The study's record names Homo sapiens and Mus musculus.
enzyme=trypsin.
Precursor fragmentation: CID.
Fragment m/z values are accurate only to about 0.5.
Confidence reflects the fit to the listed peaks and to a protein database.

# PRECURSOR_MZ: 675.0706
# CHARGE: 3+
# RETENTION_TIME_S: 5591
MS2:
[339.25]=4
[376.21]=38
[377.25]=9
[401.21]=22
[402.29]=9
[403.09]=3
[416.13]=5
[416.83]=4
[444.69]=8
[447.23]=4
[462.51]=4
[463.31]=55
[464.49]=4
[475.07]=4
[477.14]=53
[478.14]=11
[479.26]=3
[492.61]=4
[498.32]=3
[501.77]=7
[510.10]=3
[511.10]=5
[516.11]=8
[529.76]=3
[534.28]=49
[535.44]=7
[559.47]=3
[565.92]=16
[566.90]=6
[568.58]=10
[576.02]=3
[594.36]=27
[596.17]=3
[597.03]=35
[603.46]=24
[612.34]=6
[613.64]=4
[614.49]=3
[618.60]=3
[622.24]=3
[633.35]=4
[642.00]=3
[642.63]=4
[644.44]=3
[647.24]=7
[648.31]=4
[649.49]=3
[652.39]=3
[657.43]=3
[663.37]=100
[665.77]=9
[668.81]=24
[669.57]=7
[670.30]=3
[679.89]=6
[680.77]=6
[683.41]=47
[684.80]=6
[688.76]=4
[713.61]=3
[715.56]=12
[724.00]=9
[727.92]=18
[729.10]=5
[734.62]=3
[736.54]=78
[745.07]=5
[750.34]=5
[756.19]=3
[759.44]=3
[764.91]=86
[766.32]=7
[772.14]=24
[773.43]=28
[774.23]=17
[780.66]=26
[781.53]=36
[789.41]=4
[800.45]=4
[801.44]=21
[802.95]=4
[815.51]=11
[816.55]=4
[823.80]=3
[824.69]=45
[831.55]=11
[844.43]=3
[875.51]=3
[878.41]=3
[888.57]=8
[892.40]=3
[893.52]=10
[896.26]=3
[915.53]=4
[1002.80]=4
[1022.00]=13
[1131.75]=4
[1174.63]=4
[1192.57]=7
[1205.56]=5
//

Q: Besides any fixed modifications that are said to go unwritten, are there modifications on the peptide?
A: Yes. What should be reported: a TMT 6/10/11-plex tag on the N-terminus and a TMT 6/10/11-plex tag on K16.

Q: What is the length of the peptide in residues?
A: Residue count: 16.

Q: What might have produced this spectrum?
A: (+229.16)-TAPLAPLQNGPSLASK(+229.16) 0.99

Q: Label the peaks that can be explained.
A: y1 at 376.21, y2 at 463.31, y3 at 534.28, y6 at 831.55, y7 at 888.57, y7(2+) at 444.69, y9(2+) at 565.92, b4 at 612.34, b5 at 683.41, b7 at 893.52, b9(2+) at 568.58, b10 at 1192.57, b10(2+) at 597.03, b15(2+) at 824.69, b4-H2O at 594.36, b13-H2O(2+) at 736.54, b14-H2O(2+) at 772.14, b15-H2O(2+) at 815.51, b6 or b14(2+) at 780.66, y1 isotope at 377.25, y2 isotope at 464.49, y3 isotope at 535.44